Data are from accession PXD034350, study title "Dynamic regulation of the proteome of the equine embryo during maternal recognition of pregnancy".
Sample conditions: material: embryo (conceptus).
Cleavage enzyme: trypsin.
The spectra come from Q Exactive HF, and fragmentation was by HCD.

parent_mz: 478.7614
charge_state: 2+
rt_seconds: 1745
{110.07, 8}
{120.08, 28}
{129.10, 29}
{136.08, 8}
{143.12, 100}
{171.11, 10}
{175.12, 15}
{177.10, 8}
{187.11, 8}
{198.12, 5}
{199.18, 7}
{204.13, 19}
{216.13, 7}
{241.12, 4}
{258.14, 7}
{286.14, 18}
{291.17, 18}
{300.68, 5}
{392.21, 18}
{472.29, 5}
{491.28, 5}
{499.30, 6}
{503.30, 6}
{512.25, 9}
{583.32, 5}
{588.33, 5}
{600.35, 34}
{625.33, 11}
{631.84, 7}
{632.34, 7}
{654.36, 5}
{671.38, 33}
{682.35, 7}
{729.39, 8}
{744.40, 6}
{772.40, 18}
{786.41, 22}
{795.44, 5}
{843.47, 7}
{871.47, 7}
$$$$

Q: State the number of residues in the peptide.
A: It has 8 residues.

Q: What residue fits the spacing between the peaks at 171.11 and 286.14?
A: The step is 115.03; aspartate (D) has residue mass 115.03 and matches it.

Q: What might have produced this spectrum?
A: [+57.0215]-LDAPTNLR
Match confidence: strong
Competing matches: none close

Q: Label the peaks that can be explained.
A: a1 at 143.12, b1 at 171.11, y1 at 175.12, a2 at 258.14, b2 at 286.14, y5 2+ at 300.68, y4 at 503.30, y5-NH3 at 583.32, y5 at 600.35, y6-NH3 at 654.36, y6 at 671.38, y7 at 786.41

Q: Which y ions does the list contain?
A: y1, y4, y5, y6 and y7.

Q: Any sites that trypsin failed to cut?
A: None were missed.

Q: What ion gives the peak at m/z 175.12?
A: m/z 175.12 is y1: the last residue (R), charge 1+.

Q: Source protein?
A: Fibronectin (FN1, Q28377), residues 997 to 1004.